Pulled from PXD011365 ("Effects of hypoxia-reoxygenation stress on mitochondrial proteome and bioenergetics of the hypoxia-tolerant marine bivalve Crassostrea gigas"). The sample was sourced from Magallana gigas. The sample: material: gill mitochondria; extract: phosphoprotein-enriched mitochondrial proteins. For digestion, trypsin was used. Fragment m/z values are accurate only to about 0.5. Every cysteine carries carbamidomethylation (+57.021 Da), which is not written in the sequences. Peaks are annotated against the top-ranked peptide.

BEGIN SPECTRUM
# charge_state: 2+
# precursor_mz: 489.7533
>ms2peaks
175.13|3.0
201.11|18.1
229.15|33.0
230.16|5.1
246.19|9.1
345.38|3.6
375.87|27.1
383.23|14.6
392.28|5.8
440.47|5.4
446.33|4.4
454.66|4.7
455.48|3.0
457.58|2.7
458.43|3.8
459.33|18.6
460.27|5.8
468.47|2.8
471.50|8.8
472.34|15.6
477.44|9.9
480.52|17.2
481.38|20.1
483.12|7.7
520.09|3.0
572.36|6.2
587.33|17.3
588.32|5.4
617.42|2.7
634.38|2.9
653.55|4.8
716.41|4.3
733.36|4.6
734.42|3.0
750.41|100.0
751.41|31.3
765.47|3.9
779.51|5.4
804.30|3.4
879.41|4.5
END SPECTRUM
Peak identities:
y1 +R: 175.13
y2 +A: 246.19
y3 +V: 345.38
y4 +N: 459.33
y5 +Q: 587.33
y6 +Y: 750.41
y6^2: 375.87
y7 +E: 879.41
b2 +VE: 229.15
b3 +Y: 392.28
b5 +QN: 634.38
b7 +VA: 804.30
b5-NH3: 617.42
b6-NH3: 716.41
a2: 201.11
y4 13C: 460.27
y5 13C: 588.32
y6 13C: 751.41
Peptide call: VEYQNVAR
Confidence: near certain, 99%
PTMs: none
Molecular formula: C42H67N13O14
Calculated monoisotopic mass: 977.4930 Da
Share of listed intensity explained: 65%
Cleavages seen: 7 of 7
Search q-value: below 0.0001
Order taken from the database: none